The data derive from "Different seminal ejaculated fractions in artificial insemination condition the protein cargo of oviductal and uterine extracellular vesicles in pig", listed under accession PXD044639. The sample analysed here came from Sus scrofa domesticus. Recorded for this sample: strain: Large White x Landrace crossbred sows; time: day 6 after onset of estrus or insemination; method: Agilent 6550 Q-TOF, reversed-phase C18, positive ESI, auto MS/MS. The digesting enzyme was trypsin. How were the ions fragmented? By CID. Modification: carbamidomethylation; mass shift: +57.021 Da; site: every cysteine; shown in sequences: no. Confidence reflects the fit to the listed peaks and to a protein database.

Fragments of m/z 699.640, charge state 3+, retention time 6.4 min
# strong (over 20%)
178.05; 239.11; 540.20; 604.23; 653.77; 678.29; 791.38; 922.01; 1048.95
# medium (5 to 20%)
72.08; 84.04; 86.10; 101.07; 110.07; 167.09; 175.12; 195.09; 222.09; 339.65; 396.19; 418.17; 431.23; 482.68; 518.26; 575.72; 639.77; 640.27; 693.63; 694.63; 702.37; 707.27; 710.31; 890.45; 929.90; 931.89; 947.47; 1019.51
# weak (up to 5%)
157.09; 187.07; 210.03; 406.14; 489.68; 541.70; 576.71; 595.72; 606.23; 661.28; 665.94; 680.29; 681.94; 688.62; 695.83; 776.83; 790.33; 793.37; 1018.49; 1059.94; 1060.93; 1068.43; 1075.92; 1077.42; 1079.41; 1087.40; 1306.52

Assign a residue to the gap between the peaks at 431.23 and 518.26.
Delta = 87.03; match: serine (S) (residue mass 87.03).

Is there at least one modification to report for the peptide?
Modifications to report: none.

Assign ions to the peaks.
431.23 y4 | 518.26 y5 +S | 678.29 y6 +C | 339.65 y6^2 | 791.38 y7 +I | 396.19 y7^2 | 890.45 y8 +V | 947.47 y9 +G | 1018.49 y10 +A | 695.83 y13^2 +QED | 929.90 y17^2 | 239.11 b2 +TH | 707.27 b6 | 418.17 b7^2 +Q | 482.68 b8^2 +E | 1079.41 b9 +D | 540.20 b9^2 | 575.72 b10^2 +A | 604.23 b11^2 +G | 1306.52 b12 +V | 653.77 b12^2 | 710.31 b13^2 +I | 790.33 b14^2 +C | 661.28 y6-17 | 595.72 b11-17^2 | 693.63 parent-18^3 | 1048.95 parent^2 | 195.09 int. GH | 72.08 imm. V | 84.04 imm. E-18 | 86.10 imm. L/I | 101.07 imm. Q | 110.07 imm. H

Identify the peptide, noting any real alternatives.
  THNCGHQEDAGVICSGAQR, high

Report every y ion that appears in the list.
y4, y5, y6, y7, y8, y9, y10, y13 and y17.

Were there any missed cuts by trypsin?
The peptide contains none.